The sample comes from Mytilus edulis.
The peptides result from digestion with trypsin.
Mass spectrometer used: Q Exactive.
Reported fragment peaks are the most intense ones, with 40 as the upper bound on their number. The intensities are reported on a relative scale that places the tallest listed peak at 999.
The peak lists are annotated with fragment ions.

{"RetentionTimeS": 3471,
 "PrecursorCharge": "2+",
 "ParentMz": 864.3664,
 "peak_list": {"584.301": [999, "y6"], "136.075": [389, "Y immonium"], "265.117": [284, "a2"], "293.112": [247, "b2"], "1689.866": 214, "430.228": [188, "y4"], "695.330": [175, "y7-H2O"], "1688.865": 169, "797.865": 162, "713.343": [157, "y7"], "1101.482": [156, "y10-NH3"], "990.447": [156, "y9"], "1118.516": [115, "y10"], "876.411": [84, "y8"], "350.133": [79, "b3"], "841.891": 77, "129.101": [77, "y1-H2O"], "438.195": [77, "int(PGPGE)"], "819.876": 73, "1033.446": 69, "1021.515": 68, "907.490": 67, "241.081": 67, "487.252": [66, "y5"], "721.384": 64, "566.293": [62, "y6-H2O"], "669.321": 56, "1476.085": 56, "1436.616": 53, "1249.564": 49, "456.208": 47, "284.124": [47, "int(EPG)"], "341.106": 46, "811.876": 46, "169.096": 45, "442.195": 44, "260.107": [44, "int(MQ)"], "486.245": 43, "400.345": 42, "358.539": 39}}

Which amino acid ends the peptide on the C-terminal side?
Lysine, i.e. K.

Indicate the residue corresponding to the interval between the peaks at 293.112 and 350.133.
The step is 57.021; glycine (G) has residue mass 57.021 and matches it.

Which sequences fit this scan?
YEGEMQNYEPGPGEK
ID confidence: 99%

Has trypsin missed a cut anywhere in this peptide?
The peptide contains none.